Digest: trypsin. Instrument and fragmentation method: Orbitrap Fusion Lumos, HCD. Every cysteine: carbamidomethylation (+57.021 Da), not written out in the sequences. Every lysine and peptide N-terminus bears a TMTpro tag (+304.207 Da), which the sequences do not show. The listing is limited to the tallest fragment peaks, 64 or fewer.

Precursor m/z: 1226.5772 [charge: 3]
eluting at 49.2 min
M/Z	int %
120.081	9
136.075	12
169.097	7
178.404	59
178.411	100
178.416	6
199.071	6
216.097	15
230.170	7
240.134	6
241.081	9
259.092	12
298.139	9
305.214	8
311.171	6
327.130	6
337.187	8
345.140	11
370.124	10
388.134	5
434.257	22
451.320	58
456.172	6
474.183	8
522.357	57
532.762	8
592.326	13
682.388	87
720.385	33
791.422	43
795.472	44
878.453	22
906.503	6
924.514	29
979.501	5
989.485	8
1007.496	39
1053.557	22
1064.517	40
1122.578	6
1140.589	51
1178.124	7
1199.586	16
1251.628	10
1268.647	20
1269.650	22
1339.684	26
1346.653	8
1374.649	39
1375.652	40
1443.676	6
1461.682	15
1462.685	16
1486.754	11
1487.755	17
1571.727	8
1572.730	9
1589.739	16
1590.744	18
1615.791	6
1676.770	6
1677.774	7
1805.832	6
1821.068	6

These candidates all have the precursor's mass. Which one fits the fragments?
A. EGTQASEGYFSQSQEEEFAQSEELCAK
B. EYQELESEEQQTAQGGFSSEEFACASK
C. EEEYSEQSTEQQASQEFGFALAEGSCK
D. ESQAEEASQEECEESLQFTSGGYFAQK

A fits best. Matches among the b and y ions: 22 for A, 2 for B, 2 for C and 3 for D.

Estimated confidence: confident
Labelled peaks: y3 = 682.39, y1 = 451.32, y2 = 522.36, y7 = 1140.59, y4 = 795.47, b5 = 791.42, b8 = 1064.52, b10 13C = 1375.65, b10 = 1374.65, b7 = 1007.50, b4 = 720.39, y5 = 924.51, y9 = 1339.68, y6 = 1053.56, b6 = 878.45, y8 13C = 1269.65, b1 = 434.26, y8 = 1268.65, b12 13C = 1590.74, y10 13C = 1487.76, b12 = 1589.74, b11 13C = 1462.69, SQ internal = 216.10, b11 = 1461.68, b3 = 592.33, EE internal = 259.09, Y immonium = 136.08, SQE internal = 345.14, y10 = 1486.75, y8-17 = 1251.63, EEE-18 internal = 370.12, EE-18 internal = 241.08, F immonium = 120.08, b12-18 13C = 1572.73, whole tag = 305.21, b7-18 = 989.49, b12-18 = 1571.73, SQEE internal = 474.18, a10 = 1346.65, b13 13C = 1677.77, y7-18 = 1122.58, y11 = 1615.79, b11-18 = 1443.68, y5-18 = 906.50, b13 = 1676.77, SQE-18 internal = 327.13, a7 = 979.50, EEE internal = 388.13